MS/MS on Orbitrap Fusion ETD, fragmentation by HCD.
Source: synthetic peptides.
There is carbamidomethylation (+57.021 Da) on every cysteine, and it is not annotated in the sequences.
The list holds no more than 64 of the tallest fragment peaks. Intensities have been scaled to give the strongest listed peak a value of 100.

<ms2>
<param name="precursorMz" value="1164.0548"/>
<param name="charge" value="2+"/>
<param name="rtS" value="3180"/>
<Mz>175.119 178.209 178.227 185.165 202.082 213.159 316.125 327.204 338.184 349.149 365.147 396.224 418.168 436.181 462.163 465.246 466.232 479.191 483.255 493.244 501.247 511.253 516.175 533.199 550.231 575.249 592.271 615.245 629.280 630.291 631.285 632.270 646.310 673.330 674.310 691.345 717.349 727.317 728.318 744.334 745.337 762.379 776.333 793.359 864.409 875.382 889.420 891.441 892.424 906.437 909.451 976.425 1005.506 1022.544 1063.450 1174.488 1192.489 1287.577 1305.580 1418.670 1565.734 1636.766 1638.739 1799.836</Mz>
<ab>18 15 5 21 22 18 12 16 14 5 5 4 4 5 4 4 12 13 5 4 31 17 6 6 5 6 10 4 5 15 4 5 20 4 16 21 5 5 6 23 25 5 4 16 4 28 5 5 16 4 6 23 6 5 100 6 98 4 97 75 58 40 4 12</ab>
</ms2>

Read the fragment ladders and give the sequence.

From precursor m/z 1164.0548 and charge 2+, the neutral mass comes to 2326.095 Da.

The y series is read from the C-terminus and starts from water plus a proton (19.018):
y1 175.119: +156.101 = R
y2 338.184: +163.065 = Y
y3 501.247: +163.063 = Y
y4 630.291: +129.044 = E
y5 744.334: +114.043 = N
y6 875.382: +131.048 = M
y7 976.425: +101.043 = T
y8 1063.450: +87.025 = S
y9 1192.489: +129.039 = E
y10 1305.580: +113.091 = L/I
y11 1418.670: +113.090 = L/I
y12 1565.734: +147.064 = F
y13 1636.766: +71.032 = A
y14 1799.836: +163.070 = Y
End of the y ladder to MH+: 527.27 = a gap that this step does not resolve

Reading the b ions from the N-terminus, with a proton (1.007) as the start:
b2 213.159: +212.152 = perhaps L/I + V (order unknown)
b3 327.204: +114.045 = N
b 691.345: +364.141 = a gap that this step does not resolve
b 762.379: +71.034 = A
b 909.451: +147.072 = F
b 1022.544: +113.093 = L/I

Across the two ladders, b 327.204 to the complement of y 1799.836: 201.07 = perhaps N + S (order unknown)

The steps fix (212.152 Da)N(201.07 Da)YAFLLESTMNEYYR, where a mass stands for residues that they leave open. I and L are not distinguished.

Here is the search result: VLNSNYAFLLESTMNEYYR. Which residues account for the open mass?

VL weighs 212.152, for the gap of 212.152.
SN weighs 201.075, for the gap of 201.07.
Peptide mass: 2326.094 Da (calculated).

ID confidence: 99%
Assigned peaks:
175.119: y1
185.165: a2
202.082: int. NS
213.159: b2
316.125: int. NSN
327.204: b3
338.184: y2
349.149: int. NYA
365.147: int. SNY
396.224: b4-H2O
436.181: int. SNYA
479.191: int. NSNY
501.247: y3
511.253: b5-NH3
630.291: y4
631.285: y4 M+1
673.330: b6-H2O
674.310: b6-NH3
691.345: b6
727.317: y5-NH3
744.334: y5
762.379: b7
875.382: y6
891.441: b8-H2O
892.424: b8-NH3
909.451: b8
976.425: y7
1005.506: b9-NH3
1022.544: b9
1063.450: y8
1174.488: y9-H2O
1192.489: y9
1287.577: y10-H2O
1305.580: y10
1418.670: y11
1565.734: y12
1636.766: y13
1799.836: y14